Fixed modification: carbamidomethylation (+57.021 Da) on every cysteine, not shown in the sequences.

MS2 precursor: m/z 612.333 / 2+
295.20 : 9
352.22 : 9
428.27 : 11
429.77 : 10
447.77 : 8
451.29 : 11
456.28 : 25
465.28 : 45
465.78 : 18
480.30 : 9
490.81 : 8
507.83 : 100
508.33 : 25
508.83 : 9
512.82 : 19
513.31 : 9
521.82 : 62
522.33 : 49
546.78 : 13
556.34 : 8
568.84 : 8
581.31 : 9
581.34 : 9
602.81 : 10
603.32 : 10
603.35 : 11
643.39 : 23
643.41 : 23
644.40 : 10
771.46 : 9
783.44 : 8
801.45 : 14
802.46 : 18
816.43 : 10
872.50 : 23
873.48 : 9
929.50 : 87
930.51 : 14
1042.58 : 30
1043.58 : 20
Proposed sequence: SGKKELGTAGLY
Posterior probability: 99%
Mods: none
Theoretical neutral mass: 1222.6558 Da
Explained intensity: 48%
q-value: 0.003
Source protein: Isoform 3 of Microtubule-associated protein 4 (MAP4, P27816-3)
Location: 408-419
Fragment assignments: 295.20 = y2 | 352.22 = y3 | 465.28 = b10(2+) | 513.31 = b5-NH3 | 521.82 = b11(2+) | 568.84 = y11(2+) | 581.34 = y6 | 603.35 = precursor-H2O(2+) | 643.39 = b6 | 783.44 = b8-H2O | 801.45 = b8 | 872.50 = b9 | 873.48 = b9 isotope | 929.50 = b10 | 930.51 = b10 isotope | 1042.58 = b11 | 1043.58 = b11 isotope

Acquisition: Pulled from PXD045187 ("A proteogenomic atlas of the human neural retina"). Sample source (organism): Homo sapiens. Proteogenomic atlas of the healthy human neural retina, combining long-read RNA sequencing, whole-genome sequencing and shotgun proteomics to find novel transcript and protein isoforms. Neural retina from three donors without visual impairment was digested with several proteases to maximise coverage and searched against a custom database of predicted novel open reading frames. Sample details: material: neural retina; clinical group: healthy (no visual impairment). Digest: chymotrypsin. Tandem mass spectra were obtained on timsTOF Pro 2. Fragments were measured at unit resolution, so match them within 0.5 m/z.